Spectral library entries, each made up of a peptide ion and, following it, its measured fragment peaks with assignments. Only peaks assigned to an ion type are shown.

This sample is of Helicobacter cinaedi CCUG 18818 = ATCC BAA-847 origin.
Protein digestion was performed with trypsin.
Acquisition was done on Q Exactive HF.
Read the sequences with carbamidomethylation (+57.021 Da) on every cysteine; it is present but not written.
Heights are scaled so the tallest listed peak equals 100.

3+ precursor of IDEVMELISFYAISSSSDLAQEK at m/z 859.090
120.081 41 imm(F)
129.102 8 y1-H2O
136.076 82 imm(Y)
147.113 7 y1
157.134 11 AI-CO internal
185.129 6 AI internal
201.124 20 a2
207.113 12 SF-CO internal
229.118 38 b2
235.108 18 SF internal
243.134 5 EL internal
245.077 13 DE internal
258.109 6 QE internal
258.145 12 y2-H2O
261.091 13 ME internal
276.155 15 y2
283.144 7 FY-CO internal
311.140 6 FY internal
344.145 21 DEV internal
358.161 41 b3
360.160 9 EVM internal
386.204 20 y3-H2O
387.187 27 y3-NH3
398.171 17 SFY internal
404.214 20 y3
429.238 6 a4
457.231 16 b4
469.207 18 SFYA internal
475.185 7 DEVM internal
475.252 40 y4
489.201 7 EVME internal
689.315 7 a6
703.362 21 y6
717.313 34 b6
790.394 34 y7
802.401 6 a7
830.396 33 b7
877.426 44 y8
943.483 15 b8
964.459 56 y9
1012.504 15 b9-H2O
1033.476 11 y10-H2O
1051.491 100 y10
1159.569 8 b10-H2O
1164.574 28 y11
1235.608 20 y12
1398.673 8 y13
Probability correct: 99%